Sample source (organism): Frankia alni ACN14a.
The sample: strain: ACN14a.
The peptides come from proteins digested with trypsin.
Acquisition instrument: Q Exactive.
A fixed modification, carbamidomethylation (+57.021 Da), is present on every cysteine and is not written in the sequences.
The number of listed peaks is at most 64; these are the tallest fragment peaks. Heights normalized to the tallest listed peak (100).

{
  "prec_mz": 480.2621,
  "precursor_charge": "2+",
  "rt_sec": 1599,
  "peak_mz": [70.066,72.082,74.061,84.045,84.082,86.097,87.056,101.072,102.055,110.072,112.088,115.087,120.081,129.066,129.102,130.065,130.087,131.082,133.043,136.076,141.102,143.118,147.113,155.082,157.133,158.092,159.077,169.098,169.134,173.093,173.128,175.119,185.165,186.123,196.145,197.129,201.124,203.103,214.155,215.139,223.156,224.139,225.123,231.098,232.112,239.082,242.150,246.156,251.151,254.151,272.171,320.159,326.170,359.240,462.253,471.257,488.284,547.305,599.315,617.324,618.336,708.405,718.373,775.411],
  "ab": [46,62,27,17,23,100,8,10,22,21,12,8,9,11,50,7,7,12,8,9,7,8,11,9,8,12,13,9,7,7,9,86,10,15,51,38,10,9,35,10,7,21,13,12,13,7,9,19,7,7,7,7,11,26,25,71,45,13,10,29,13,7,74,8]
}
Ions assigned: 175.119: y1, 246.156: y2, 359.240: y3, 488.284: y4, 617.324: y5, 718.373: y6, 242.150: b2, 158.092: y1-NH3, 599.315: y5-H2O, 224.139: b2-H2O, 225.123: b2-NH3, 326.170: b3-NH3, 101.072: a1, 214.155: a2, 471.257: precursor-H2O^2, 197.129: internal-LT-H2O, 203.103: internal-TE-CO, 215.139: internal-LT, 231.098: internal-TE, 74.061: immonium T, 84.045: immonium E-H2O, 86.097: immonium L/I, 102.055: immonium E, 112.088: immonium R-NH3
Match: QLTEELAR
Confidence: near certain, 99%
Close rivals: none close
Mods: none; Molecular formula: C40H70N12O15; Calculated mass: 958.5084 Da; Share of listed intensity explained: 55%; Bonds covered: 6 of 7; From protein: Heat shock protein hspR (FRAAL6642, Q0RBC1); Position in protein: 111-118; Protein's organism: Frankia alni; Order not shown by the fragments: Q1-L2